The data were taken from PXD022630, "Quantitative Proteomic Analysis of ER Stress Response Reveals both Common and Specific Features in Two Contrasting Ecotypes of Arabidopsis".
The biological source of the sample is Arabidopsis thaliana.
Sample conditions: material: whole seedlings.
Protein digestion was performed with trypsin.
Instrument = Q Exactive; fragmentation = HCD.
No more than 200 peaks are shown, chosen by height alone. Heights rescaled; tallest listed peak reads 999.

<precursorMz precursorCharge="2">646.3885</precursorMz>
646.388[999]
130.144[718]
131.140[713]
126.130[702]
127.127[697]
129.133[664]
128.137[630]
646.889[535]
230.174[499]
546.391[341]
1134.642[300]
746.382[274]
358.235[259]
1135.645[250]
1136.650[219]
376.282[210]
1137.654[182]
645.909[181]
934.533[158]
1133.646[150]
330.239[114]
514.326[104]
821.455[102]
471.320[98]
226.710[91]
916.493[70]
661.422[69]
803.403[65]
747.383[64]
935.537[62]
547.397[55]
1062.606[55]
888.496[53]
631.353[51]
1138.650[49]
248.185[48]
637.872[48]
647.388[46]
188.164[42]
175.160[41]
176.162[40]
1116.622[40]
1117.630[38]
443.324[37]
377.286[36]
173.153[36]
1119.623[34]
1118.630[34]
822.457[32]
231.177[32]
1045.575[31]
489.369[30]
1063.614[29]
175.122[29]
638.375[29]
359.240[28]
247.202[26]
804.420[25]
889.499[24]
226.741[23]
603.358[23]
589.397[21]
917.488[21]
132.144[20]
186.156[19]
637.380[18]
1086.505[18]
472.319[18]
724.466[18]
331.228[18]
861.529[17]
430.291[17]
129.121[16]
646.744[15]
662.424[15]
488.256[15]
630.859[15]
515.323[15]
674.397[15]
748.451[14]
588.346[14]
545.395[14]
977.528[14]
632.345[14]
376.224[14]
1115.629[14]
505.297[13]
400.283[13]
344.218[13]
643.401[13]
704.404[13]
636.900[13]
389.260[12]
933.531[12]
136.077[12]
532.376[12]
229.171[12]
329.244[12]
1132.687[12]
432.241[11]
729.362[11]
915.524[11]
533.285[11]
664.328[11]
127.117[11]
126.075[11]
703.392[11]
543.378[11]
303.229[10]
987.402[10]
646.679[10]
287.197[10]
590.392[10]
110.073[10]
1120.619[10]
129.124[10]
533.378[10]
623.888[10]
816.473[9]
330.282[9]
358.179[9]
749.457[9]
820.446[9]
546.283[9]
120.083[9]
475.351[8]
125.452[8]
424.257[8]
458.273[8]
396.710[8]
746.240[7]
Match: (tmt)-QLC(cam)DGLK(tmt)
Estimated confidence: 0.99
Mods: a TMT 6/10/11-plex tag on the N-terminus, carbamidomethylation on C3 and a TMT 6/10/11-plex tag on K7 | Chemical formula: C50[13C]8H100N12[15N]2O16S | Precursor error: +19.6 ppm | Matched intensity: 76% | Bond coverage: 6 of 6 | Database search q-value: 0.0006 | Neutral mass: 1290.762 Da | Residues the ladder does not order: none
Assigned peaks:
| m/z | ion |
|---|---|
| 126.130 | reporter ion |
| 127.127 | reporter ion |
| 128.137 | reporter ion |
| 129.124 | reporter ion |
| 129.133 | reporter ion |
| 130.144 | reporter ion |
| 131.140 | reporter ion |
| 132.144 | reporter ion 13C |
| 230.174 | intact tag |
| 231.177 | intact tag 13C |
| 330.239 | a1+ |
| 358.235 | b1+ |
| 359.240 | b1+ 13C |
| 376.282 | y1+ |
| 377.286 | y1+ 13C |
| 443.324 | a2+ |
| 471.320 | b2+ |
| 472.319 | b2+ 13C |
| 489.369 | y2+ |
| 546.391 | y3+ |
| 547.397 | y3+ 13C |
| 603.358 | a3+ |
| 631.353 | b3+ |
| 637.380 | p-H2O++ |
| 637.872 | p-NH3++ |
| 638.375 | p-NH3++ 13C |
| 643.401 | y4-H2O+ |
| 646.388 | p++ |
| 646.889 | p++ 13C |
| 647.388 | p++ 13C2 |
| 661.422 | y4+ |
| 662.424 | y4+ 13C |
| 729.362 | b4-NH3+ |
| 746.382 | b4+ |
| 747.383 | b4+ 13C |
| 803.403 | b5+ |
| 804.420 | y5-NH3+ |
| 821.455 | y5+ |
| 822.457 | y5+ 13C |
| 888.496 | a6+ |
| 889.499 | a6+ 13C |
| 916.493 | b6+ |
| 917.488 | b6+ 13C |
| 934.533 | y6+ |
| 935.537 | y6+ 13C |